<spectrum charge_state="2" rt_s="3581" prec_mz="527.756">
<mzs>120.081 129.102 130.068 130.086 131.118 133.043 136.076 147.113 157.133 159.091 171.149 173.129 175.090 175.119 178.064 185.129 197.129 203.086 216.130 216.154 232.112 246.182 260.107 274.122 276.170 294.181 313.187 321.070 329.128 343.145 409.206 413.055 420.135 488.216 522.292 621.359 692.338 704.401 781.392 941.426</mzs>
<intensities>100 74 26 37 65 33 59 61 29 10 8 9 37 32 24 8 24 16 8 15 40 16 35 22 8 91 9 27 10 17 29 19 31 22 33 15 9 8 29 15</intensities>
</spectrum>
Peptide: LC[Carbamidomethyl]C[Carbamidomethyl]VLDFK (high, 99%)
PTMs: carbamidomethylation on C2 and carbamidomethylation on C3 | Formula: C46H75N11O13S2 | Intensity explained: 52% | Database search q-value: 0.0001 | Order taken from the database: none
Interpreted peaks:
- 120.081: imm(F)
- 129.102: y1-H2O
- 130.086: y1-NH3
- 133.043: imm(C(cam))
- 147.113: y1
- 274.122: b2
- 276.170: y2-H2O
- 294.181: y2
- 409.206: y3
- 420.135: int C[Carbamidomethyl]C[Carbamidomethyl]V
- 488.216: int C[Carbamidomethyl]VLD
- 522.292: y4
- 621.359: y5
- 781.392: y6
- 941.426: y7

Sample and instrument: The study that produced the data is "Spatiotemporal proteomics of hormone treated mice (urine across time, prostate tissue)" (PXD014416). Species: Mus musculus. Sample details: material: prostate; treatment: untreated; time: 8 weeks. Enzymatic digestion was performed using trypsin. The mass spectrometer used was Q Exactive, with HCD as the fragmentation method.